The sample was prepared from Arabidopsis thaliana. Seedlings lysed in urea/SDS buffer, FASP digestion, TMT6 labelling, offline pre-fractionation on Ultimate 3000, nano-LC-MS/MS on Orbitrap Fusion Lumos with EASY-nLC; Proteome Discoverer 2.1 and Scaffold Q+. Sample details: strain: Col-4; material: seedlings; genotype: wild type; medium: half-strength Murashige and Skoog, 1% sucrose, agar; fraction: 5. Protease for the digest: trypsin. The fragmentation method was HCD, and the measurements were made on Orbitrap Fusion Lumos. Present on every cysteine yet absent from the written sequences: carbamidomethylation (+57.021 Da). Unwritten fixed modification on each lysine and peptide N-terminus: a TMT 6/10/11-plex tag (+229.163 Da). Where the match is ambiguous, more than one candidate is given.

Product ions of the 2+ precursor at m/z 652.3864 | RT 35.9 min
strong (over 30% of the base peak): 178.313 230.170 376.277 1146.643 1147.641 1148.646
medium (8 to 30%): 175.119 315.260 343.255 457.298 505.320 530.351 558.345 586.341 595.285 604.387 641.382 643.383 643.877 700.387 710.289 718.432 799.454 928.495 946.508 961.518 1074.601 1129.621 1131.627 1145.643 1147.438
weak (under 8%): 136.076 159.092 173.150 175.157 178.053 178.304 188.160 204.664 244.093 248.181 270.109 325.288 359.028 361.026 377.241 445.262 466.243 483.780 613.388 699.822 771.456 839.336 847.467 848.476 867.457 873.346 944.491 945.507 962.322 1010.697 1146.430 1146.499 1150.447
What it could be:
  LNENVEK - confident
Modifications: only the fixed ones
Chemical formula: C51[13C]8H100N12[15N]2O18
Explained intensity: 47%
Cleavages seen: 6 of 6
Precursor neutral mass: 1302.758 Da
Annotated peaks: 230.17 is whole tag, 315.26 is a1, 343.26 is b1, 376.28 is y1, 457.30 is b2, 505.32 is y2, 558.35 is a3, 586.34 is b3, 604.39 is y3, 643.38 is precursor-H2O++, 643.88 is precursor-NH3++, 700.39 is b4, 718.43 is y4, 771.46 is a5, 799.45 is b5, 847.47 is y5, 928.50 is b6, 944.49 is y6-NH3, 961.52 is y6